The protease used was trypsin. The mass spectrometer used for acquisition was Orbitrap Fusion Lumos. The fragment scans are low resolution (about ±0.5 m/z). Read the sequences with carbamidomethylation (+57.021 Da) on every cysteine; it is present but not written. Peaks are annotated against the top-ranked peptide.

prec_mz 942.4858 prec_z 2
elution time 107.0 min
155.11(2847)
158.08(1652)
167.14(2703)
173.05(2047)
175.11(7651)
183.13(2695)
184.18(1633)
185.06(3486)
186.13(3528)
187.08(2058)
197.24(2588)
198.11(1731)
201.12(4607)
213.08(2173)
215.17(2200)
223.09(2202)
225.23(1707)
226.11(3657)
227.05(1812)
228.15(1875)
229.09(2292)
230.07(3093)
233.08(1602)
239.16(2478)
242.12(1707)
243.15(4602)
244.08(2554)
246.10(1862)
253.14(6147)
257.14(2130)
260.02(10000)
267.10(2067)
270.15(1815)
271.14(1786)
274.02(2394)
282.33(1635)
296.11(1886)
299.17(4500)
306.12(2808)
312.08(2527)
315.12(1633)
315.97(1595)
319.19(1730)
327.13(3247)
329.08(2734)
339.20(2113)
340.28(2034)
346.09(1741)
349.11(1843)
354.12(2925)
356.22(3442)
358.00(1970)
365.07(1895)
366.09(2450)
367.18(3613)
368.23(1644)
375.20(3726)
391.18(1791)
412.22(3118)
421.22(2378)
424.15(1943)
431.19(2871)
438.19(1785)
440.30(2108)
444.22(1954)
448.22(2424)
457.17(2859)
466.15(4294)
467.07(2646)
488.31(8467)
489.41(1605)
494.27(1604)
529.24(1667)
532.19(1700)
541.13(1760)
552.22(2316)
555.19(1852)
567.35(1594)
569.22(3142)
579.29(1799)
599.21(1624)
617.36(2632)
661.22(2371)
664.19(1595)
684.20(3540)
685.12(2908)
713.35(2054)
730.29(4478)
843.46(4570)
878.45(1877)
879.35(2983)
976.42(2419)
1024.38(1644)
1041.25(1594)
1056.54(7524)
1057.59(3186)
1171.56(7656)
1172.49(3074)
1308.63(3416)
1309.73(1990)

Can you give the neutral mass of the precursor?
The value is 1882.957 Da, the product of (m/z − 1.00728) and 2.

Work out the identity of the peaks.
  175.11 y1
  260.02 b2
  274.02 y2
  346.09 a3
  375.20 y3
  457.17 b4-18
  488.31 y4
  489.41 y4 13C
  617.36 y5
  713.35 y6-17 or b6
  730.29 y6
  843.46 y7
  1024.38 b9-17
  1056.54 y9
  1057.59 y9 13C
  1171.56 y10
  1172.49 y10 13C
  1308.63 y11
  1309.73 y11 13C

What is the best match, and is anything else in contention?
- MQNTTHDNVILELTVR - almost certain, 99%

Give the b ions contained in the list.
b2.